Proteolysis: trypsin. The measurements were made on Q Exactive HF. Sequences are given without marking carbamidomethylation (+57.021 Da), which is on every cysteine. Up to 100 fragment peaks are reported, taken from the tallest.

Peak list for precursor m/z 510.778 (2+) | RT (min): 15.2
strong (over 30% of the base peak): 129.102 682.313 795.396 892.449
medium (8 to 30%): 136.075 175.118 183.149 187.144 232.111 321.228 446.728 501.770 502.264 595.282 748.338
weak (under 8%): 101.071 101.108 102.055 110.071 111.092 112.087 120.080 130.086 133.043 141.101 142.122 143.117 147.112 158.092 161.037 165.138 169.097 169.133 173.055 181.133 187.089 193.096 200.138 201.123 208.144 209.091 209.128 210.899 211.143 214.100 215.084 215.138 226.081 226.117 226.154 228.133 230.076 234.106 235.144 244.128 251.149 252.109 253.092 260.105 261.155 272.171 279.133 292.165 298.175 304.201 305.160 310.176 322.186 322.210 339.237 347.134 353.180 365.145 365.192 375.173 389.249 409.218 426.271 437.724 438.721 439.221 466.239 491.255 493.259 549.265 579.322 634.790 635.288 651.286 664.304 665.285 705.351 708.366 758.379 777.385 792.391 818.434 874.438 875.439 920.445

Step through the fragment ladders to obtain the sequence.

Converting the precursor at m/z 510.778 (2+) to neutral mass gives 1019.541 Da.

The y-ion series, read from the C-terminus, with a start of 19.018 (water plus a proton):
y1 175.118: +156.100 = R
y2 322.186: +147.068 = F
y3 409.218: +87.032 = S
y 595.282: +186.064 = a gap (could be W, or A + D, or E + G, in either order)
y 682.313: +87.031 = S
y 795.396: +113.083 = L/I
y 892.449: +97.053 = P
The whole peptide (MH+) lies 128.10 above the last y ion, matching K

The b series is read from the N-terminus and starts from a proton (1.007):
b2 226.154: +225.147 = a gap (could be K + P, in either order)
b3 339.237: +113.083 = L/I
b4 426.271: +87.034 = S

That gives KPLS[186.064 Da]SFR; these steps do not settle the rest. L = Leu or Ile.

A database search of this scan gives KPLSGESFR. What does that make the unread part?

186.064: GE, 186.064 by calculation
Total: 1019.540 Da calculated, 1019.541 Da from the precursor.

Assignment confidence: firm
What each peak is:
892.45 y8+
682.31 y6+
795.40 y7+
183.15 int. PL-CO
446.73 y8++
501.77 p-H2O++
502.26 p-NH3++
321.23 b3-H2O+
595.28 y5+
175.12 y1+
211.14 int. PL
409.22 y3+
226.15 b2+
101.11 a1+
209.13 b2-NH3+
874.44 y8-H2O+
339.24 b3+
120.08 immonium F
298.18 int. PLS
158.09 y1-NH3+
437.72 y8-H2O++
777.39 y7-H2O+
208.14 b2-H2O+
201.12 int. LS
426.27 b4+
664.30 y6-H2O+
322.21 b3-NH3+
305.16 y2-NH3+
102.06 immonium E
665.29 y6-NH3+
322.19 y2+
112.09 immonium R-NH3
Likely co-fragmented peptide: TINHLENTNQGLSNDKNK (4+, m/z 510.76): y1+ 147.11, b2+ 215.14, y2+ 261.16, y3+ 389.25, b4+ 466.24, b5+ 579.32, y6+ 705.35, b6+ 708.37, y7+ 818.43